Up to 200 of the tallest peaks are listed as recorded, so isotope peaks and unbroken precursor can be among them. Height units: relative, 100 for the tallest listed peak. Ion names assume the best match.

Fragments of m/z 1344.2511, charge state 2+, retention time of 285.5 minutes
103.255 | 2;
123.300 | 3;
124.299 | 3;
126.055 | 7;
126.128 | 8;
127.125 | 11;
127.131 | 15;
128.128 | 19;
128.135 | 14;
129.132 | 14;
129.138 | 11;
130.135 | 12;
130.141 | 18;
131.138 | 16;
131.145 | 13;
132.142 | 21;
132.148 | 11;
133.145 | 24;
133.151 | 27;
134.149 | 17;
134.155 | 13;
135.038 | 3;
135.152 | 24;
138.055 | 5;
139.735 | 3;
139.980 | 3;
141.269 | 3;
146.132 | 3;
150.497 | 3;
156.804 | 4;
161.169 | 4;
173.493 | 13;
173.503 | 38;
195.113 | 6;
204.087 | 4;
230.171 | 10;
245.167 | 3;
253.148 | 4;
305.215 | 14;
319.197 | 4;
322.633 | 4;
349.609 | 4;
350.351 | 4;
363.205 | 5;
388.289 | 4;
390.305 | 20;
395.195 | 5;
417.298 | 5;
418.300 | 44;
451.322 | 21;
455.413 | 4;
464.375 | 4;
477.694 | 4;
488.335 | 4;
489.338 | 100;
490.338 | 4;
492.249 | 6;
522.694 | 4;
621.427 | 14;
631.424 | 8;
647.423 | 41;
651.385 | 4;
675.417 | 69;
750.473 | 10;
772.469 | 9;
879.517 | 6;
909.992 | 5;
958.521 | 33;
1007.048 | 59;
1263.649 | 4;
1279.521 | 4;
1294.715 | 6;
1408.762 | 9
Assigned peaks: 451.32 [y1 +K(+304.21)], 621.43 [y3 +GI], 750.47 [y4 +E], 879.52 [y5 +E], 1294.72 [y10], 1408.76 [y12 +GG], 909.99 [y16++], 958.52 [y17++ +P], 1007.05 [y18++ +P], 418.30 [b1 +(+304.21)-I], 489.34 [b2 +A], 675.42 [b3 +W], 772.47 [b4 +P], 390.31 [a1], 647.42 [a3], 195.11 [internal-PP], 363.21 [internal-PPPA], 395.20 [internal-PPAE], 492.25 [internal-PPPAE], 305.22 [tag ion], 126.13 [tag reporter], 127.13 [tag reporter], 127.13 [tag reporter], 128.13 [tag reporter], 128.14 [tag reporter], 129.13 [tag reporter], 129.14 [tag reporter], 130.14 [tag reporter], 130.14 [tag reporter], 131.14 [tag reporter], 131.15 [tag reporter], 132.14 [tag reporter], 132.15 [tag reporter], 133.15 [tag reporter], 133.15 [tag reporter], 134.15 [tag reporter], 134.16 [tag reporter], 135.15 [tag reporter], 490.34 [b2 iso1]
Suggested sequence: (+304.21)-IAWPPPAELGGSGSALEEGIK(+304.21)
Estimated confidence: 99%
Modified residues: a TMTpro tag on the N-terminus and a TMTpro tag on K21
Monoisotopic mass: 2686.4827 Da
Intensity explained: 81%
Bond coverage: 11 of 20
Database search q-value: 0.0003
Protein: LIM domain and actin-binding protein 1 (Lima1, Q9ERG0)
Neutral mass: 2686.488 Da
Residues whose order the peaks leave open: P6-L9, S12-L16, G19-I20

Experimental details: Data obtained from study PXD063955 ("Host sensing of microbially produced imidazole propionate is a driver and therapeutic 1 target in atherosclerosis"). Organism(s): Mus musculus. Enzyme used for proteolysis: trypsin. Instrument = Orbitrap Fusion; fragmentation = HCD.